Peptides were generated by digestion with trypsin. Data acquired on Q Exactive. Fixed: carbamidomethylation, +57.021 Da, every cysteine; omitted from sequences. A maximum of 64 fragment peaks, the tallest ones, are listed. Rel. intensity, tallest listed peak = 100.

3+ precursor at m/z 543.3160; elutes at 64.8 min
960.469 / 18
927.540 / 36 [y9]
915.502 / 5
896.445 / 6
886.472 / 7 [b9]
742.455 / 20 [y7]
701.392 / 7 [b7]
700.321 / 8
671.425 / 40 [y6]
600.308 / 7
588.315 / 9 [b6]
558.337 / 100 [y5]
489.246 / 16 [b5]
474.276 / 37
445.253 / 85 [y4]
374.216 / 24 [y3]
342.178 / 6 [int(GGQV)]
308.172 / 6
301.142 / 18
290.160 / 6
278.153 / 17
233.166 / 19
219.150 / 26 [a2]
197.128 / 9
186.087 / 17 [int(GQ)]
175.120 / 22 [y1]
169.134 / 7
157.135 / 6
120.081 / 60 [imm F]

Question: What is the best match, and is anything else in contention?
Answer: VFGGQVIGQALIAAQR - 99%

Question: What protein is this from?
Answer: Acyl-CoA thioesterase 2 (tesB, Q57AZ8), residues 44 to 59.

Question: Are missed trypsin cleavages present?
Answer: Zero missed sites.